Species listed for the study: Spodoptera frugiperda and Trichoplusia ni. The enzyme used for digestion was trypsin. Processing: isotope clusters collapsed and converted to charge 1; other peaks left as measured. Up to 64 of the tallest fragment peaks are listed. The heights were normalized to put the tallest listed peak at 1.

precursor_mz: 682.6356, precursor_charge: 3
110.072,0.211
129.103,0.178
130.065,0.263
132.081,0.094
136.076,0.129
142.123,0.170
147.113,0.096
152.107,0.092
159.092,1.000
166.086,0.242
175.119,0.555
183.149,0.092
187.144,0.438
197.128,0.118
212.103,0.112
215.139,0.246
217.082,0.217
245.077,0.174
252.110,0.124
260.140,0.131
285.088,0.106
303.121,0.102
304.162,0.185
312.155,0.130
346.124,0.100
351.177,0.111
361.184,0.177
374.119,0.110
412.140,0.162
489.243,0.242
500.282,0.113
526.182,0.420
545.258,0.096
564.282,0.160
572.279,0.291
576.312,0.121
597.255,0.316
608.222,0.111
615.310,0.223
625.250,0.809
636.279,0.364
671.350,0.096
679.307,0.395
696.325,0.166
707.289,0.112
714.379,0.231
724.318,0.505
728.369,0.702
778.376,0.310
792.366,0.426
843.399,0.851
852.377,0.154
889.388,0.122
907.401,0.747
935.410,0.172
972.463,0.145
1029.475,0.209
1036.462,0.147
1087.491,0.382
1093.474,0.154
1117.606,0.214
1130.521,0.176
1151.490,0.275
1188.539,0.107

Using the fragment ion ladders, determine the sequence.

Precursor m/z = 682.6356, charge = 3+, neutral mass = 2044.885 Da.

y series, reading in from the C-terminus, initial value water plus a proton (19.018):
y1 175.119: +156.101 = R
y2 304.162: +129.043 = E
y3 361.184: +57.022 = G
y4 489.243: +128.059 = Q
y5 636.279: +147.036 = M(+15.99)
y ion 792.366: +156.087 = a gap that could be R, or G + V
y ion 907.401: +115.035 = D
y ion 1093.474: +186.073 = W
From the last y ion to the whole peptide (MH+): 952.42 = an unassigned stretch

The b series is read from the N-terminus and starts from a proton (1.007):
b ion 412.140: +411.133 = an unassigned stretch
b ion 526.182: +114.042 = N
b ion 625.250: +99.068 = V
b ion 724.318: +99.068 = V
b ion 852.377: +128.059 = Q

Between the cleavages of b 852.377 and y 1093.474, by the precursor mass: 101.05 = T

That gives <411.133>NVVQTWD<156.087>M(+15.99)QGER; these steps do not settle the rest.

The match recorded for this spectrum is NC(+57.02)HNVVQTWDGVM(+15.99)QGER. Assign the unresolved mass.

411.133 = NC(+57.02)H (calculated 411.132)
156.087 = GV (calculated 156.090)
Its calculated mass is 2044.884 Da, and the precursor gives 2044.885.

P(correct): 99%
Peak assignments:
mz,ion
110.072,immonium H
159.092,immonium W
175.119,y1
252.110,int(HN)
304.162,y2
351.177,int(HNV)
361.184,y3
412.140,b3
489.243,y4
526.182,b4
572.279,y5-CH4SO
597.255,a5
608.222,b5-NH3
625.250,b5
636.279,y5
671.350,y6-CH4SO
696.325,a6
707.289,b6-NH3
724.318,b6
728.369,y7-CH4SO
792.366,y7
843.399,y8-CH4SO
852.377,b7
889.388,y8-H2O
907.401,y8
935.410,b8-H2O
1029.475,y9-CH4SO
1093.474,y9
1130.521,y10-CH4SO